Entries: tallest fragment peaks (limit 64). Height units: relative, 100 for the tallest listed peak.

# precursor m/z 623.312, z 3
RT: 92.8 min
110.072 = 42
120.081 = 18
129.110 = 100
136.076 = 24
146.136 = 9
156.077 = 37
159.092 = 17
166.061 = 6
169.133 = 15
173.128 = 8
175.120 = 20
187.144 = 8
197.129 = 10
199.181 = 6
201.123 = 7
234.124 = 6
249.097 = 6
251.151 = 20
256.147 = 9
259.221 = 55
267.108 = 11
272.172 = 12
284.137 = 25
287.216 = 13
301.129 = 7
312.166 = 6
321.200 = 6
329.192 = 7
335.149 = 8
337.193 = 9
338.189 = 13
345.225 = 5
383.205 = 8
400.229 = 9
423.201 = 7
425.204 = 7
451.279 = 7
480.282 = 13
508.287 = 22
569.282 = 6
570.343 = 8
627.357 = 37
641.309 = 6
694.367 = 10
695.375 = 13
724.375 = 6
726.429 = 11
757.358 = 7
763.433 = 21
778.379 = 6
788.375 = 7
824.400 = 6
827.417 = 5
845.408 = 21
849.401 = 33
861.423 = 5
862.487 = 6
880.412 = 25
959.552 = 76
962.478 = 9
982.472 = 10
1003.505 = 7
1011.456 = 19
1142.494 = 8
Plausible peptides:
1) R[Methyl]SYVSSGEMMVGGLAPGR	likely
2) RSYVSSGE[Methyl]MMVGGLAPGR	unlikely
Matched peaks, assuming the first: 627.36 y7; 849.40 y17²⁺; 880.41 b8; 136.08 Imm-Y; 175.12 y1; 1011.46 b9; 726.43 y8; 400.23 y4; 383.21 y4-NH3; 1142.49 b10; 329.19 y3; 312.17 y3-NH3

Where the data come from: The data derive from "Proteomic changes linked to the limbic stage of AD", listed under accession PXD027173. In terms of species, the sample is from Homo sapiens. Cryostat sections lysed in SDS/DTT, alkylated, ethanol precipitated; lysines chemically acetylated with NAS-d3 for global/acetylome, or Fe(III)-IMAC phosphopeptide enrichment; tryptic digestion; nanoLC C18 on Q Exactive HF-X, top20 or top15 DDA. Sample details: material: brain tissue, entorhinal cortex; clinical group: Alzheimer's disease (Braak stage III-IV); extract: NAS-d3 chemical acetylation, unenriched peptides (global proteome and acetylome). Digestion of the proteins employed trypsin. How were the ions fragmented? By HCD.